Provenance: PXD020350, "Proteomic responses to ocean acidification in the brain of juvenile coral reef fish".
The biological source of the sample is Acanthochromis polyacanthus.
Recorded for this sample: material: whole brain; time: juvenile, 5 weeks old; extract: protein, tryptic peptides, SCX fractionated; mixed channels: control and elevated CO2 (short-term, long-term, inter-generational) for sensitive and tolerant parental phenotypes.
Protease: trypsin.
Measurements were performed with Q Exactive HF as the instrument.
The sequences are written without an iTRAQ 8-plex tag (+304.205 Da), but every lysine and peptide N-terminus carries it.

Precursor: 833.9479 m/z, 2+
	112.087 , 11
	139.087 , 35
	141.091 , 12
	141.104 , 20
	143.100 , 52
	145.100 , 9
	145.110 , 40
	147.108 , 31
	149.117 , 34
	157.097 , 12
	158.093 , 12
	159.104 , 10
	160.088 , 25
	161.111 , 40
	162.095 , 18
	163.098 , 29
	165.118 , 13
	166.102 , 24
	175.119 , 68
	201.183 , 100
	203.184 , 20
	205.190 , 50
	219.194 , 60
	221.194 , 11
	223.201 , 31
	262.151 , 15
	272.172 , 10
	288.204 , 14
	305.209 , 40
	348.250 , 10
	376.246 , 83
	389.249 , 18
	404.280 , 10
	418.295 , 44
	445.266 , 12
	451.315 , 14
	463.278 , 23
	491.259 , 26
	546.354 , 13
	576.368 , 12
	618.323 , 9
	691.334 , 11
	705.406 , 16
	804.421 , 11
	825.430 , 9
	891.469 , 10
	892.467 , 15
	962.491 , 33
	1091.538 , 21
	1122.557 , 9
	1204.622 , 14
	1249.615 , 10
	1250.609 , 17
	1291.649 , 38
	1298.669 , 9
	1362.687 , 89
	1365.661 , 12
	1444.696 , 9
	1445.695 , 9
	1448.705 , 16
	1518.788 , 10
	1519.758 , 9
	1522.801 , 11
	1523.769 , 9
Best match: ASLEGTLAETQSR
Confidence: 99%
Modified residues: only the fixed ones
Molecular formula: C62[13C]7H119N20[15N]O26
Backbone bonds with an ion: 9 of 12
Measured neutral mass: 1665.881 Da
Peaks accounted for: 112.087: R-NH3 immonium, 158.093: y1-NH3, 175.119: y1, 262.151: y2, 348.250: a1, 376.246: b1, 445.266: b2-H2O, 463.278: b2, 491.259: y4, 576.368: b3, 691.334: y6, 705.406: b4, 804.421: y7, 825.430: precursor-NH3 2+, 962.491: y9, 1091.538: y10, 1204.622: y11, 1291.649: y12